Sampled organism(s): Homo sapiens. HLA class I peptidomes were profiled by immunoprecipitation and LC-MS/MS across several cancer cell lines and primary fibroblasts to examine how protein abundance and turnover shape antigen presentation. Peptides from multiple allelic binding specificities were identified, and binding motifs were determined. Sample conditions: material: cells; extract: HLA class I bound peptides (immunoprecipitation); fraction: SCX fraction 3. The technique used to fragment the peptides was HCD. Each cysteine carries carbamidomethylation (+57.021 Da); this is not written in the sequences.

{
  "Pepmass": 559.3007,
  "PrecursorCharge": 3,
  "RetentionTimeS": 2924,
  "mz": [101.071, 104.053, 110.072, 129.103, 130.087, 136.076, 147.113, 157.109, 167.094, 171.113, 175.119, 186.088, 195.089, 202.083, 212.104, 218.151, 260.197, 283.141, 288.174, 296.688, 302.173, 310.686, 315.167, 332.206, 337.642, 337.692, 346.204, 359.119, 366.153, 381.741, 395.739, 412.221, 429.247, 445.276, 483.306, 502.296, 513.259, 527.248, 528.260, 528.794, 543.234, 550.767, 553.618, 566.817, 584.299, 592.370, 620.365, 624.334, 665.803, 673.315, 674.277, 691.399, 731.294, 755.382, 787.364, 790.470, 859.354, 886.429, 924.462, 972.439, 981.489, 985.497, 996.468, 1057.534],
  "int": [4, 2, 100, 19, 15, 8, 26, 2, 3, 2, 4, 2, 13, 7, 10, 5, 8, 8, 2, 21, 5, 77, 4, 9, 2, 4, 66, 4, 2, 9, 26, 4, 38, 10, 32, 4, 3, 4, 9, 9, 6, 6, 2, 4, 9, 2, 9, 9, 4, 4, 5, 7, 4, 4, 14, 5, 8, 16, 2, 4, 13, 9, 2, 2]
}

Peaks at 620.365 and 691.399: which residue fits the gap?
The gap amounts to 71.034; the matching residue is alanine (A) at residue mass 71.037.

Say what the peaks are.
mz,ion
147.113,y1
218.151,y2
429.247,y4
673.315,y6
787.364,y7
886.429,y8
985.497,y9
483.306,b4
620.365,b5
310.686,b5^2
691.399,b6
346.204,b6^2
790.470,b7
395.739,b7^2
445.276,b8^2
502.296,b9^2
566.817,b10^2
624.334,b11^2
129.103,y1-H2O
130.087,y1-NH3
315.167,y3-NH3
412.221,y4-NH3
527.248,y5-NH3
302.173,b5-NH3^2
337.692,b6-NH3^2
592.370,a5
171.113,int AV
186.088,int NA
212.104,int PN
283.141,int PNA
359.119,int NED
110.072,H immonium

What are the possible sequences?
- RIVNHAVVNEDPNAK: secure

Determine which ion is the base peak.
The ion observed at m/z 110.072 is H immonium. It represents the immonium ion of histidine.

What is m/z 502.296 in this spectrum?
The signal at m/z 502.296 corresponds to b9^2, namely the first 9 residues (RIVNHAVVN), charge 2+.

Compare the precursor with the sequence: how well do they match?
The calculated value is m/z 559.3007, and the resulting error is +0.1 ppm.